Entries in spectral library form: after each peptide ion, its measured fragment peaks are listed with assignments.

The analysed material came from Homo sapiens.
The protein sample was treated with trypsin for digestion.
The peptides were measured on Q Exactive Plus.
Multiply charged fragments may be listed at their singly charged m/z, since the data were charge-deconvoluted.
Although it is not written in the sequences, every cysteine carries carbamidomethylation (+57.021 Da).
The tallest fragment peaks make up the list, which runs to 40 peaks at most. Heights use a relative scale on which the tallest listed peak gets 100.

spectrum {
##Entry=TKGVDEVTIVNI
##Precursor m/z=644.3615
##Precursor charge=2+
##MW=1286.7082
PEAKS
229.117 [100%] "y2-NH3"
246.144 [95%] "y2"
210.024 [91%]
812.410 [87%] "b8-H2O"
830.420 [80%] "b8"
943.505 [75%] "b9"
129.102 [68%]
212.090 [60%]
187.107 [58%]
729.372 [54%] "b7"
214.117 [49%] "int. VN"
120.080 [41%]
200.138 [35%]
132.101 [32%] "y1"
330.164 [31%] "int. EVT"
628.335 [31%]
169.133 [30%]
178.052 [29%]
630.303 [28%] "b6"
197.127 [27%] "int. TI-H2O"
925.498 [25%] "b9-H2O"
842.434 [23%]
147.112 [22%]
215.138 [22%] "int. TI"
136.075 [21%]
1042.557 [21%]
187.143 [20%] "int. TI-CO"
743.364 [20%]
501.267 [19%] "b5"
201.122 [18%] "int. VT"
1157.596 [17%]
110.071 [17%]
183.148 [17%]
141.101 [16%]
696.350 [16%]
861.384 [15%]
913.466 [14%]
282.178 [13%]
230.148 [13%] "b2"
228.133 [13%] "y2-H2O"
}
Probability correct: 99%

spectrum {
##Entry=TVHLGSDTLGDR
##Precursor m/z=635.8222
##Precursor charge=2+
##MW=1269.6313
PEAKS
820.377 [100%] "y8"
110.071 [69%] "imm(H)"
933.460 [69%] "y9"
1070.520 [67%] "y10"
338.181 [54%] "b3"
251.150 [29%] "int. HL"
223.155 [25%] "int. HL-CO"
561.298 [23%] "y5"
175.119 [20%] "y1"
173.128 [18%] "a2"
184.040 [15%]
320.171 [11%] "b3-H2O"
475.996 [9%]
763.356 [8%] "y7"
264.989 [6%]
1052.510 [6%] "y10-H2O"
802.363 [5%] "y8-H2O"
276.145 [5%]
1270.639 [5%] "precursor"
138.066 [5%]
237.134 [4%] "int. VH"
210.025 [4%]
265.129 [4%]
676.324 [4%] "y6"
451.265 [3%] "b4"
347.166 [3%] "y3"
378.213 [3%]
330.140 [3%] "y3-NH3"
510.231 [2%]
178.134 [2%]
896.410 [2%]
916.441 [2%] "y9-NH3"
201.123 [2%] "b2"
158.092 [2%] "y1-NH3"
290.162 [2%]
166.061 [2%]
423.270 [2%] "a4"
915.448 [2%] "y9-H2O"
460.249 [2%] "y4"
129.102 [2%]
}
Probability correct: 99%

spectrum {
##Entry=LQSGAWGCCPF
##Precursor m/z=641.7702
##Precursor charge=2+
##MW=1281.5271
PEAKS
263.138 [100%] "y2"
133.043 [25%] "imm(C(cam))"
159.091 [16%] "imm(W)"
423.168 [16%] "y3"
287.080 [10%]
242.149 [9%] "b2"
216.097 [8%] "int. QS"
378.089 [7%] "int. GCC"
402.177 [7%] "int. SGAW"
405.157 [7%] "y3-H2O"
130.065 [7%]
131.118 [6%]
218.059 [6%] "int. GC"
329.181 [5%] "b3"
404.138 [5%] "int. WGC"
513.208 [4%]
225.123 [4%] "b2-NH3"
217.133 [4%]
457.240 [4%] "b5"
235.086 [4%]
178.065 [4%]
166.086 [4%] "y1"
327.128 [3%]
321.068 [3%] "int. CC"
120.081 [3%] "imm(F)"
515.261 [3%]
344.156 [3%] "int. QSGA"
700.339 [3%] "b7"
241.063 [3%]
210.025 [3%]
459.198 [3%]
421.165 [3%]
625.302 [3%] "b6-H2O"
374.181 [3%]
315.145 [3%] "int. GAW"
258.091 [3%] "int. CP"
116.017 [3%]
439.226 [3%] "b5-H2O"
134.993 [2%]
213.069 [2%]
}
Probability correct: 99%